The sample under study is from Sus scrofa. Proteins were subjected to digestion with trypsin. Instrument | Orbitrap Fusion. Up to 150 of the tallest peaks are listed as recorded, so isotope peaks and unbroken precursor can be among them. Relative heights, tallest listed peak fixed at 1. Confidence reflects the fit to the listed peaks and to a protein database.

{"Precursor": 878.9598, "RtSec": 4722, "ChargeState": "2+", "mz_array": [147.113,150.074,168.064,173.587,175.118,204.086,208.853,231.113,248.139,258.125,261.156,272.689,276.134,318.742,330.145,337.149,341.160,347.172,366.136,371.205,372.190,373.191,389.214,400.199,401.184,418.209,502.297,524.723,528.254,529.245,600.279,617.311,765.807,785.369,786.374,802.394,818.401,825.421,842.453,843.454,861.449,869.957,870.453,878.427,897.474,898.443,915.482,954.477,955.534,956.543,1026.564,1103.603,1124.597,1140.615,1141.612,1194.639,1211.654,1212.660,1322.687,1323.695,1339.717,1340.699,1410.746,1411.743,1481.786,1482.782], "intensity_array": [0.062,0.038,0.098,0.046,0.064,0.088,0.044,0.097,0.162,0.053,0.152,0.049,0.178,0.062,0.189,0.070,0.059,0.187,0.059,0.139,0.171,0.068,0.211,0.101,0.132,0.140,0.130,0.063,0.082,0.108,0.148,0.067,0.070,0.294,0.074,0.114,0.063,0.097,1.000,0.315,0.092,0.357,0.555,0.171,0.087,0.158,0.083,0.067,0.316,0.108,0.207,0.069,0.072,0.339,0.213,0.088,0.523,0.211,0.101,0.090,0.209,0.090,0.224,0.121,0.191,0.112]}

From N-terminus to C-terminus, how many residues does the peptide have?
Peptide length = 16 residues.

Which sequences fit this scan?
1. QFAAQANAIGPWIQNK [0.99]

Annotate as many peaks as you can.
147.113 -> y1, 261.156 -> y2, 389.214 -> y3, 502.297 -> y4, 842.453 -> y7, 955.534 -> y8, 1026.564 -> y9, 1140.615 -> y10, 1211.654 -> y11, 1339.717 -> y12, 1410.746 -> y13, 1481.786 -> y14, 276.134 -> b2, 347.172 -> b3, 418.209 -> b4, 617.311 -> b6, 802.394 -> b8, 371.205 -> y3-H2O, 372.190 -> y3-NH3, 825.421 -> y7-NH3, 1194.639 -> y11-NH3, 1322.687 -> y12-NH3, 258.125 -> b2-H2O, 330.145 -> b3-NH3, 400.199 -> b4-H2O, 401.184 -> b4-NH3, 528.254 -> b5-H2O, 529.245 -> b5-NH3, 600.279 -> b6-NH3, 898.443 -> b9-NH3, 954.477 -> b10-H2O, 248.139 -> a2, 869.957 -> precursor-H2O++, 870.453 -> precursor-NH3++, 341.160 -> GPW internal, 373.191 -> y3-NH3 13C, 843.454 -> y7 13C, 956.543 -> y8 13C, 1141.612 -> y10 13C, 1212.660 -> y11 13C, 1323.695 -> y12-NH3 13C, 1411.743 -> y13 13C, 1482.782 -> y14 13C

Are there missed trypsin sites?
Zero missed sites.

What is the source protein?
Actinin alpha 2 (ACTN2, A0A8D1QD64), residues 641 to 656.

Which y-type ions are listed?
y1, y2, y3, y4, y7, y8, y9, y10, y11, y12, y13 and y14.

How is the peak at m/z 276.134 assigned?
That's b2 at m/z 276.134, in other words the first 2 residues (QF), charge 1+.